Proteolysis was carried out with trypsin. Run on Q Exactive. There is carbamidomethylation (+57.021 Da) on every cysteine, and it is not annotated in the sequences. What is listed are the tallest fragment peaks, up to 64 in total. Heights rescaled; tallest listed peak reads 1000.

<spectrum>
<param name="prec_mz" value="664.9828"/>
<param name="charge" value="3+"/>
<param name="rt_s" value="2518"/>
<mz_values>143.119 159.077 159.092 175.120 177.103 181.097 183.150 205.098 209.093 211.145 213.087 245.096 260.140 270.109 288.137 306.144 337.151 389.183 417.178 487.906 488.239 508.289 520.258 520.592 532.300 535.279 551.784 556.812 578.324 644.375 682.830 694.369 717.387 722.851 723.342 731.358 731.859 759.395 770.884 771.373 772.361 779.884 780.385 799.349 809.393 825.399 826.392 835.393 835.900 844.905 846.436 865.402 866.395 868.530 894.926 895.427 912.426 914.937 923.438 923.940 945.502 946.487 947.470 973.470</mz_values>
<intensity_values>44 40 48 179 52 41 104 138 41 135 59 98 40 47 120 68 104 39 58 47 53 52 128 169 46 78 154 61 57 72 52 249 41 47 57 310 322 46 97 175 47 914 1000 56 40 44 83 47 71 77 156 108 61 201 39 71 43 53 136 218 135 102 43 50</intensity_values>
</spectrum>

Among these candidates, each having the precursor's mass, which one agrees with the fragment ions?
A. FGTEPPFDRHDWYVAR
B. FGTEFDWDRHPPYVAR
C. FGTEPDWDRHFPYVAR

A; FGTEPPFDRHDWYVAR.

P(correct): 99%
Fragment ions: 780.385 = y12 2+ M+1 | 779.884 = y12 2+ | 731.859 = y11 2+ M+1 | 731.358 = y11 2+ | 694.369 = y5 | 923.940 = y15 2+ M+1 | 175.120 = y1 | 771.373 = y12-NH3 2+ | 551.784 = y8 2+ | 205.098 = b2 | 923.438 = y15 2+ | 520.258 = internal WYVA | 288.137 = b3-H2O | 770.884 = y12-H2O 2+ | 835.900 = y13-H2O 2+ M+1 | 895.427 = y14 2+ M+1 | 306.144 = b3 | 417.178 = b4-H2O | 682.830 = y10 2+ | 177.103 = a2 | 508.289 = y4 | 159.092 = imm. W | 835.393 = y13-H2O 2+ | 159.077 = internal GT | 809.393 = y6 | 894.926 = y14 2+